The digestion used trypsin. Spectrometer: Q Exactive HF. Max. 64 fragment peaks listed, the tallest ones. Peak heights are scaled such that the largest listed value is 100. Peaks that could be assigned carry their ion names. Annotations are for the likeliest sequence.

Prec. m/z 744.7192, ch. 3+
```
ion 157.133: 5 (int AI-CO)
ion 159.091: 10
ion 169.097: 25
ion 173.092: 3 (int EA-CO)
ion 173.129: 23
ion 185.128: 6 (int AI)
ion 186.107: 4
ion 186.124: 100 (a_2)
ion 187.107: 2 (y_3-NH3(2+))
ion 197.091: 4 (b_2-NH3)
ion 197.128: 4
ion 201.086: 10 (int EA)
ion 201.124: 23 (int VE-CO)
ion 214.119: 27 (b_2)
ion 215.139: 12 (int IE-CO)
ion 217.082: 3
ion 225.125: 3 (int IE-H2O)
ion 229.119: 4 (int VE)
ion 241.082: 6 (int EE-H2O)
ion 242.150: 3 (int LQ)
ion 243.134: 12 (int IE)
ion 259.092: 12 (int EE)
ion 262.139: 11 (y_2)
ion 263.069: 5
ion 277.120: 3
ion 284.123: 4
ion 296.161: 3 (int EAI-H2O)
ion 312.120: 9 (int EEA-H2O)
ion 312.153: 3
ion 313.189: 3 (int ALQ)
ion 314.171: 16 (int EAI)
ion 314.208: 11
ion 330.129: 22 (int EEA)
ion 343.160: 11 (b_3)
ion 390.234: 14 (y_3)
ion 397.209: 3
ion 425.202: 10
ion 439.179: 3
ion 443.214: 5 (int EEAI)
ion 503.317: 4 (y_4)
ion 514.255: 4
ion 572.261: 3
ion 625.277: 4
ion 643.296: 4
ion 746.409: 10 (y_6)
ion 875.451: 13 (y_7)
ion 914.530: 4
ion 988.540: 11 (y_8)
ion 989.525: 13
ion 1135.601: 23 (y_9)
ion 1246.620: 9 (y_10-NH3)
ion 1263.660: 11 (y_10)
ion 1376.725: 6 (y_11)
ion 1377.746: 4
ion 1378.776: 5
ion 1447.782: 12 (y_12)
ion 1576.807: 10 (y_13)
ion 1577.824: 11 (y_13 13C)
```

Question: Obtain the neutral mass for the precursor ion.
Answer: Result 2231.136 Da; calc: (m/z − 1.00728) × 3.

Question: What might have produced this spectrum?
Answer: NVEEAIEALQFLENEIKDK - 99%